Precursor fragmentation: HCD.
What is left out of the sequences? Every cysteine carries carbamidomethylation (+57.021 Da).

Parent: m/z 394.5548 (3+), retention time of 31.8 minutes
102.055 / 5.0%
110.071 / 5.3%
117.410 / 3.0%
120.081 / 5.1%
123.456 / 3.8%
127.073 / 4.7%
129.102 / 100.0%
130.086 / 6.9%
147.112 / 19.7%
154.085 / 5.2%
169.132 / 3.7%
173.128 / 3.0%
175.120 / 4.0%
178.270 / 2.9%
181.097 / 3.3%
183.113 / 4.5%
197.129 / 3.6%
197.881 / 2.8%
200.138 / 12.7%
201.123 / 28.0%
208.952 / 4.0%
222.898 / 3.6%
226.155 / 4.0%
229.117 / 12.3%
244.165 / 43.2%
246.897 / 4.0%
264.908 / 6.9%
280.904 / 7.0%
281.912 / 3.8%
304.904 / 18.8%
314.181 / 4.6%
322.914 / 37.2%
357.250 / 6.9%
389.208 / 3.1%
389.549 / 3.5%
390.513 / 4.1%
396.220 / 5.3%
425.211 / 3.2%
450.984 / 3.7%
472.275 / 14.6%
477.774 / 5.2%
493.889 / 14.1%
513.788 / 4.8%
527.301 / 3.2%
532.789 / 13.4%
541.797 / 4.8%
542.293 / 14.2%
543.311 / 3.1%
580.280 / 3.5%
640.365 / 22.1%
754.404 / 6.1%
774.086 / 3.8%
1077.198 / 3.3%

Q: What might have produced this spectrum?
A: VEAKNPADLPK
Confidence: secure, 99%

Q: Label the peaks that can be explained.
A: 102.055 is imm E; 129.102 is y1-18; 130.086 is y1-17; 147.112 is y1; 201.123 is a2; 226.155 is y2-18; 229.117 is b2; 244.165 is y2; 314.181 is internal AKN; 357.250 is y3; 472.275 is y4; 532.789 is y10-18^2+; 541.797 is y10^2+; 542.293 is b5; 543.311 is y5; 640.365 is y6; 754.404 is y7

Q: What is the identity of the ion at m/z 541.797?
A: The peak at m/z 541.797 comes from y10^2+, that is, the last 10 residues (EAKNPADLPK), charge 2+.

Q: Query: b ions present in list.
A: b2 and b5.

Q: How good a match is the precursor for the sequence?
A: The calculated m/z equals 394.5557; accordingly, the error equals -2.2 ppm.

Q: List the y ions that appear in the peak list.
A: y1, y2, y3, y4, y5, y6, y7 and y10.